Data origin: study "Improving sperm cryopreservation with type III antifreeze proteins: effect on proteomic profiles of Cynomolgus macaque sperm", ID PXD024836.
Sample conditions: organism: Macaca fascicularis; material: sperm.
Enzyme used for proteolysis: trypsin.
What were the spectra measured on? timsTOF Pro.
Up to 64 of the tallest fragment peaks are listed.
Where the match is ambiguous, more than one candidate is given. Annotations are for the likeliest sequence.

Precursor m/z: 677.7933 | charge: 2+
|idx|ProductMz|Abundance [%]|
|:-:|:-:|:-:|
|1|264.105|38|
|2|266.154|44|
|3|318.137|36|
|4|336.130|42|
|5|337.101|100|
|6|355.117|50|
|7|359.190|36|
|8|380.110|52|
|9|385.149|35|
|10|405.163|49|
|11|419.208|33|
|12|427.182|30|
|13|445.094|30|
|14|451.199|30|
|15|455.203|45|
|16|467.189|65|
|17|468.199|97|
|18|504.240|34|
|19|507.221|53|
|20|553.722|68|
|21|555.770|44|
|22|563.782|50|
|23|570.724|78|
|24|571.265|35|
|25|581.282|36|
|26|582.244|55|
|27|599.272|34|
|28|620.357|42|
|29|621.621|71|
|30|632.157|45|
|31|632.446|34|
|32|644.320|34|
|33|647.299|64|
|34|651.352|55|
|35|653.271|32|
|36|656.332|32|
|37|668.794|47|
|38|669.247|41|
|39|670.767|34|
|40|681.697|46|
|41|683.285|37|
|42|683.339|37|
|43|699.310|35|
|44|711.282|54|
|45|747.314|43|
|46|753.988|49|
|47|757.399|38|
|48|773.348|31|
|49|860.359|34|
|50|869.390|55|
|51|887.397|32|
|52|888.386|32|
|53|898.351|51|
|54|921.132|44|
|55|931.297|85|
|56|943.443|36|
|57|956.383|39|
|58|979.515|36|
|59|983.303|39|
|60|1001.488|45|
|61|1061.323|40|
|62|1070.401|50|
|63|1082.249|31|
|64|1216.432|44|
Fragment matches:
337.10 → b3-H2O
355.12 → b3
468.20 → b4
582.24 → b5
644.32 → y5
668.79 → p-H2O^2
683.29 → a6
711.28 → b6
773.35 → y6
869.39 → y7-H2O
887.40 → y7
Best candidate: GC(+57.02)HINEC(+57.02)LSHK
Reliability: fairly high
Competing matches: none found
Formula: C54H87N19O18S2
Mass error: -14.6 ppm
Share of listed intensity explained: 20%
Backbone bonds with an ion: 4 of 10
Stretches of unproven order: G1-H3, C7-K11